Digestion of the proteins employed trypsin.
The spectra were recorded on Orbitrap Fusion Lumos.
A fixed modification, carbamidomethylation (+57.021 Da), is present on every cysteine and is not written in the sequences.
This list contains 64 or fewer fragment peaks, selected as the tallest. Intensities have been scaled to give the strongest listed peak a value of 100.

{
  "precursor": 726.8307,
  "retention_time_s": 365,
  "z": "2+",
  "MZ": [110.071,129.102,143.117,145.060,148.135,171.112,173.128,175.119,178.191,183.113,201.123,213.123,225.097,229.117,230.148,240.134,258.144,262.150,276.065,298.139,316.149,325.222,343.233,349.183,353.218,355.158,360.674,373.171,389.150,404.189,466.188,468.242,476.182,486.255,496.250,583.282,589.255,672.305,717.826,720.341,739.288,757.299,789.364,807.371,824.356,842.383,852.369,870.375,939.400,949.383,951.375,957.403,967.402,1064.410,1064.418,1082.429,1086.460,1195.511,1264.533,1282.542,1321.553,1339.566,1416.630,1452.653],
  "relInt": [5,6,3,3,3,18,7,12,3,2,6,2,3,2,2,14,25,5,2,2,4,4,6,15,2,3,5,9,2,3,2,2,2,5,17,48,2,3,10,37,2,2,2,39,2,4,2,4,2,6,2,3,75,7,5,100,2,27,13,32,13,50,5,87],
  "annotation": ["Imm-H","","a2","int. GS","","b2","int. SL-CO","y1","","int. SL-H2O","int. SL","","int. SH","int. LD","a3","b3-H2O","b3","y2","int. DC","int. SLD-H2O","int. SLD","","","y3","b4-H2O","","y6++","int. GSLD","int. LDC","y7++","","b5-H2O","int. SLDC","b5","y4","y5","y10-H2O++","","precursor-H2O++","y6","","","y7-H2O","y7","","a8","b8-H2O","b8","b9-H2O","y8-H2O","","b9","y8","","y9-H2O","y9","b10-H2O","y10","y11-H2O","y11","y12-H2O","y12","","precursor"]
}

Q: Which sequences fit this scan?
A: LGSLDCSHSFSSR
Match probability: 99%
Next best: -

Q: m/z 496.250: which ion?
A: Peak at m/z 496.250, assigned y4: the last 4 residues (FSSR), charge 1+.

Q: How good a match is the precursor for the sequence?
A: Expected m/z 726.8304; deviation +0.4 ppm.

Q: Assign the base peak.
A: For m/z 1082.429, the assignment is y9: the last 9 residues (DCSHSFSSR), charge 1+.

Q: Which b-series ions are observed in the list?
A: b2, b3, b5, b8 and b9.